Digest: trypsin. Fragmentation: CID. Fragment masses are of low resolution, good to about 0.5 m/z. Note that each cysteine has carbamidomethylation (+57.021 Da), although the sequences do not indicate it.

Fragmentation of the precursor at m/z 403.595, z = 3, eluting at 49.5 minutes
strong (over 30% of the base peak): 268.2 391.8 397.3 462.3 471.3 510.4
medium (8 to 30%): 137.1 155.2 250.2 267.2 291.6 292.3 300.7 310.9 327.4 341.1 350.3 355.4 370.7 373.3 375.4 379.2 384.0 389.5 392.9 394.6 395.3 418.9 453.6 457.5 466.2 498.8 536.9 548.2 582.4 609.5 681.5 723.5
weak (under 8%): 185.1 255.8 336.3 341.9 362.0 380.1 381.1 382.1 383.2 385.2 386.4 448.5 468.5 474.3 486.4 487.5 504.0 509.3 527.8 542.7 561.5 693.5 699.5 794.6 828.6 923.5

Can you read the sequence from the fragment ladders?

Converting the precursor at m/z 403.595 (3+) to neutral mass gives 1207.763 Da.

y series from the C-terminal end, starting value H2O + H+ (19.018):
y 155.2: +136.2 = a gap (residues unknown)
y 268.2: +113.0 = L/I
y 397.3: +129.1 = E
y 510.4: +113.1 = L/I
y 609.5: +99.1 = V
y 723.5: +114.0 = N
Last y ion to MH+: 485.3 = a gap (residues unknown)

Reading from the N-terminal end, the b series starts at a proton (1.007):
b 373.3: +372.3 = tentatively W + W
b 486.4: +113.1 = L/I
b 699.5: +213.1 = maybe G + R, or N + V; order not shown

So far the sequence reads (372.3 Da)LNVLEL(136.2 Da), with masses in place of the unread parts. L stands for leucine or isoleucine, which have the same mass.

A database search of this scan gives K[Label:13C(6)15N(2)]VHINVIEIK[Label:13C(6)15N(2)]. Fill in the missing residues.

Gap 372.3 -> K[Label:13C(6)15N(2)]VH (372.236)
Gap 136.2 -> K[Label:13C(6)15N(2)] (136.109)
Calculated mass 1207.762 Da; observed 1207.763 Da.

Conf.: firm
Fragment ions: 155.2 = y1, 268.2 = y2, 397.3 = y3, 510.4 = y4, 255.8 = y4²⁺, 609.5 = y5, 723.5 = y6, 418.9 = y7²⁺, 487.5 = y8²⁺, 536.9 = y9²⁺, 373.3 = b3, 486.4 = b4, 300.7 = b5²⁺, 699.5 = b6, 350.3 = b6²⁺, 471.3 = b8²⁺, 250.2 = y2-H2O, 582.4 = b5-H2O, 681.5 = b6-H2O, 794.6 = b7-H2O, 462.3 = b8-H2O²⁺